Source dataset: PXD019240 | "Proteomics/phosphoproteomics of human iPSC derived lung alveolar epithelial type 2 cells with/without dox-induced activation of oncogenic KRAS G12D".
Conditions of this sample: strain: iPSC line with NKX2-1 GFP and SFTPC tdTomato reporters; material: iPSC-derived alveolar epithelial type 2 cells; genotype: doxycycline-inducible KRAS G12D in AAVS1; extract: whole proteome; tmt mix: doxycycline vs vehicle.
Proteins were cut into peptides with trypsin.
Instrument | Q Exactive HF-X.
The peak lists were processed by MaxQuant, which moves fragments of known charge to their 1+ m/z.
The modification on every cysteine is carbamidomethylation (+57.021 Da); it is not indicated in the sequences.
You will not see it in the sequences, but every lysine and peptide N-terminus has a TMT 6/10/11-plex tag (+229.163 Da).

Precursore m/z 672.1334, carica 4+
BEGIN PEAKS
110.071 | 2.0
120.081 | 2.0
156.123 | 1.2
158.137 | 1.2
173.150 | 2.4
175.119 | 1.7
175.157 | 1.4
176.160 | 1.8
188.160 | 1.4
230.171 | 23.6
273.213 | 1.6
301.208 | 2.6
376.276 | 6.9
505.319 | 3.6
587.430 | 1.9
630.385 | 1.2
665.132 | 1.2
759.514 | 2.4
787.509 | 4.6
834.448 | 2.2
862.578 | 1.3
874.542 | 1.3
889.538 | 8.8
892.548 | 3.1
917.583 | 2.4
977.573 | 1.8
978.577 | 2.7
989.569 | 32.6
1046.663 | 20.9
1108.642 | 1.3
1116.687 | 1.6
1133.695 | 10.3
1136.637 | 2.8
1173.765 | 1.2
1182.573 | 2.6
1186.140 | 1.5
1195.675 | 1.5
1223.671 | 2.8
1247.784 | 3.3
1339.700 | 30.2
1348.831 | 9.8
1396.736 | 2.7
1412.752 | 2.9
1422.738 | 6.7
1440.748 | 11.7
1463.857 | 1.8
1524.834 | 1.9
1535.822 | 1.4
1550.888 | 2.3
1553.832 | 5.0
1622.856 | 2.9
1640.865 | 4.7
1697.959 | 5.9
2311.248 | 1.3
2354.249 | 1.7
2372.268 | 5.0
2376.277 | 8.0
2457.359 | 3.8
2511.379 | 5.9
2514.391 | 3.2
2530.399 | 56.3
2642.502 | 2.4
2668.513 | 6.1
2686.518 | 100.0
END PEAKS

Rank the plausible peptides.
{"AKESDFSDTLSPSKEK": "secure"}

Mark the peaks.
immonium F = 120.081; cleaved tag = 230.171; a1 = 273.213; b1 = 301.208; y1 = 376.276; y2 = 505.319; a3 = 759.514; b3 = 787.509; y3 = 862.578; b4 = 874.542; b5 = 989.569; y5 = 1046.663; a6 = 1108.642; y6 = 1133.695; b6 = 1136.637; a7 = 1195.675; b7 = 1223.671

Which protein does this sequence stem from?
Sarcolemmal membrane-associated protein (SLMAP, Q14BN4), residues 442 to 457.

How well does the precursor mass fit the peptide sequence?
The deviation from the calculated m/z of 672.1334 is 0.0 ppm.

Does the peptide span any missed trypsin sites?
The missed-cleavage count is 2, with no cut after K2 and K14.

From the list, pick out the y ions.
y1, y2, y3, y5 and y6.